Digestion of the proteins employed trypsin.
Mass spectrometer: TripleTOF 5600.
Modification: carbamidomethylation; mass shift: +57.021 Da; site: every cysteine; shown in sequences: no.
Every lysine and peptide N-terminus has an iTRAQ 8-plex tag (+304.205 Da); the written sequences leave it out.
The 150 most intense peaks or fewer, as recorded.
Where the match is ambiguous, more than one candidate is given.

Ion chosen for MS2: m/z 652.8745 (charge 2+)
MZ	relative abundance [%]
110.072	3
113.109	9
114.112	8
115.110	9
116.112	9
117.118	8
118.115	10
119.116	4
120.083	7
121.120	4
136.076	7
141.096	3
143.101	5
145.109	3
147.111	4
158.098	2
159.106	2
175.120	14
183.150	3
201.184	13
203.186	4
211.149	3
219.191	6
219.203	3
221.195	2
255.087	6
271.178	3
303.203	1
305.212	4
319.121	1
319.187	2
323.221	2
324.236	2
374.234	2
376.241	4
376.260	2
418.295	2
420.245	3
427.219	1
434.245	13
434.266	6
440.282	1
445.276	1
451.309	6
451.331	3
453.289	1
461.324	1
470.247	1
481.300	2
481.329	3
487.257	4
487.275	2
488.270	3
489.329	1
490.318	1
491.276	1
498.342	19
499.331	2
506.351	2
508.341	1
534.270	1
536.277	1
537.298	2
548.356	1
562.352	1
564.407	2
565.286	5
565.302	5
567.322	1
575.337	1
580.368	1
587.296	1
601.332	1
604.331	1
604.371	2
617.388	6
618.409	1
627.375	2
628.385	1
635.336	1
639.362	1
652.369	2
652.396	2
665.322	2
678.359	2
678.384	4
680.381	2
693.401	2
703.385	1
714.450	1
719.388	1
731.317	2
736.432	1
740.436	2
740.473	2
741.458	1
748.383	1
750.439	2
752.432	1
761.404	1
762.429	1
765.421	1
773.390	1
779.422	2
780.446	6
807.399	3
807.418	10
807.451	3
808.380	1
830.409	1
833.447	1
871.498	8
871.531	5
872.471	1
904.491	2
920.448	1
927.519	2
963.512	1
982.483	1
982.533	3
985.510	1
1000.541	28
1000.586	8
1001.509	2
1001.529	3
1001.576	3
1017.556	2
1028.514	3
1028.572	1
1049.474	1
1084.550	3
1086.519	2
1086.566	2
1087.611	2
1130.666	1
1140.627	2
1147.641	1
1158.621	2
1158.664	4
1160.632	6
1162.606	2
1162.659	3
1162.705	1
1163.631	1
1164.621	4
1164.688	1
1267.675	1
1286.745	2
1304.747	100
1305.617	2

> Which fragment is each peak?
175.120 [y1 +R], 498.342 [y4 +PLL], 627.375 [y5 +E], 740.473 [y6 +L], 871.498 [y7 +M], 434.266 [b1 +E], 565.302 [b2 +M], 678.384 [b3 +L], 807.418 [b4 +E], 904.491 [b5 +P], 1017.556 [b6 +L], 1130.666 [b7 +L], 271.178 [y2-NH3], 537.298 [a2], 305.212 [tag ion], 113.109 [reporter ion], 114.112 [reporter ion], 115.110 [reporter ion], 116.112 [reporter ion], 117.118 [reporter ion], 118.115 [reporter ion], 119.116 [reporter ion], 121.120 [reporter ion]

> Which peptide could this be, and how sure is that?
* EMLEPLLR [99%]